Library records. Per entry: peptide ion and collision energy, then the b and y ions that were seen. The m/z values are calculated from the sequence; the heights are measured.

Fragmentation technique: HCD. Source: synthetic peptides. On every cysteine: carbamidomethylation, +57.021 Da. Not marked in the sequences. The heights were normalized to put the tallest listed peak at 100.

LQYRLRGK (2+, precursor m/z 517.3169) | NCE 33
147.113(43) [y1]
204.134(36) [y2]
242.150(100) [b2]
360.235(12) [y3]
396.746(26) [y6++]
415.753(81) [b6++]
444.264(52) [b7++]
460.775(14) [y7++]
473.319(38) [y4]
561.314(29) [b4]
792.484(14) [y6]

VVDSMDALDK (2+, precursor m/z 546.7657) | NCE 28
147.113(2) [y1]
199.144(37) [b2]
262.140(4) [y2]
314.171(6) [b3]
375.224(3) [y3]
401.203(1) [b4]
446.261(5) [y4]
497.232(2) [y9++]
561.288(6) [y5]
692.328(5) [y6]
779.360(15) [y7]
894.387(100) [y8]
993.456(13) [y9]

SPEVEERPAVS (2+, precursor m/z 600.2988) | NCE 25
185.092(39) [b2]
314.135(49) [b3]
373.208(23) [y4]
413.203(44) [b4]
498.243(36) [b9++]
529.309(13) [y5]
542.246(14) [b5]
547.777(84) [b10++]
556.783(64) [y10++]
658.352(34) [y6]
671.288(13) [b6]
787.394(100) [y7]
827.389(14) [b7]
886.463(39) [y8]
1015.505(34) [y9]

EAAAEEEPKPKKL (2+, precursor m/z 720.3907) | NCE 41
201.087(62) [b2]
260.197(41) [y2]
272.124(100) [b3]
343.161(30) [b4]
388.292(7) [y3]
472.204(5) [b5]
485.345(44) [y4]
613.440(5) [y5]
710.492(19) [y6]
839.535(2) [y7]
968.578(4) [y8]
1097.620(3) [y9]
1168.657(5) [y10]

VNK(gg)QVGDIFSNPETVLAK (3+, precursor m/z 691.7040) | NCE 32
147.113(12) [y1]
214.119(9) [b2]
218.150(11) [y2]
331.234(18) [y3]
379.226(29) [y7++]
428.220(10) [b7++]
430.302(8) [y4]
436.248(2) [y8++]
456.257(11) [b3]
531.350(17) [y5]
558.296(2) [b9++]
584.315(14) [b4]
660.393(11) [y6]
667.354(4) [y12++]
683.383(12) [b5]
740.405(3) [b6]
745.398(2) [y14++]
757.445(100) [y7]
809.428(2) [y15++]
855.432(32) [b7]
871.488(21) [y8]
930.497(2) [y16++]
958.520(43) [y9]
968.516(18) [b8]
1105.589(19) [y10]
1115.584(4) [b9]
1390.721(2) [y13]

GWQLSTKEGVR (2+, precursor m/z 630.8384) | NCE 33
175.119(12) [y1]
244.108(56) [b2]
274.187(1) [y2]
331.209(20) [y3]
372.167(37) [b3]
388.717(4) [y7++]
445.259(8) [y8++]
460.251(12) [y4]
485.251(6) [b4]
509.288(26) [y9++]
572.283(2) [b5]
588.346(13) [y5]
602.328(6) [y10++]
689.394(27) [y6]
776.426(100) [y7]
889.510(85) [y8]
930.468(2) [b8]
1017.569(46) [y9]

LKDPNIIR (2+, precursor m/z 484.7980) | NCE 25
175.119(4) [y1]
242.186(32) [b2]
288.203(2) [y2]
306.695(2) [y5++]
357.213(29) [b3]
364.208(1) [y6++]
428.256(37) [y7++]
515.330(1) [y4]
612.383(92) [y5]
681.393(1) [b6]
727.410(100) [y6]
794.477(1) [b7]
855.505(3) [y7]

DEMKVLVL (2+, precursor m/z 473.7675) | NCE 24
132.102(75) [y1]
231.170(24) [y2]
245.077(29) [b2]
344.254(1) [y3]
358.686(7) [b6++]
376.117(3) [b3]
408.220(5) [b7++]
504.212(4) [b4]
571.418(4) [y5]
603.281(21) [b5]
702.458(38) [y6]
716.365(100) [b6]
815.433(82) [b7]

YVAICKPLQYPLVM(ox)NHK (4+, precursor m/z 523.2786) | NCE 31
147.113(14) [y1]
263.139(50) [b2]
284.172(6) [y2]
322.663(3) [y5++]
334.176(14) [b3]
379.205(2) [y6++]
398.215(9) [y3]
427.731(73) [y7++]
447.260(2) [b4]
473.265(3) [b8++]
495.275(2) [y12+++]
509.263(14) [y8++]
537.294(5) [b9++]
545.250(19) [y4]
548.618(4) [y13+++]
586.313(9) [y14+++]
607.291(3) [b5]
609.992(9) [y15+++]
629.834(2) [y10++]
643.015(2) [y16+++]
644.318(38) [y5]
678.361(15) [y11++]
735.386(4) [b6]
742.408(11) [y12++]
757.403(24) [y6]
822.423(25) [y13++]
854.455(100) [y7]
878.966(5) [y14++]
914.484(3) [y15++]
1017.519(17) [y8]
1073.581(3) [b9]
1355.714(8) [y11]

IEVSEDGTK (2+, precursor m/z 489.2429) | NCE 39
147.113(28) [y1]
243.134(84) [b2]
248.160(22) [y2]
305.182(100) [y3]
420.209(51) [y4]
549.251(19) [y5]
636.284(84) [y6]
735.352(79) [y7]
864.395(37) [y8]

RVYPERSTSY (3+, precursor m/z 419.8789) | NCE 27
182.081(44) [y1]
256.177(11) [b2]
269.113(7) [y2]
401.222(8) [b6++]
419.240(37) [b3]
420.198(6) [y7++]
444.738(4) [b7++]
495.262(27) [b8++]
538.778(100) [b9++]
613.294(4) [y5]
645.336(3) [b5]
742.337(3) [y6]
839.389(4) [y7]

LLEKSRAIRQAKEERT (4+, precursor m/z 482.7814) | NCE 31
227.175(4) [b2]
405.209(2) [y3]
482.271(2) [y12+++]
524.969(10) [y13+++]
567.983(100) [y14+++]
605.678(82) [y15+++]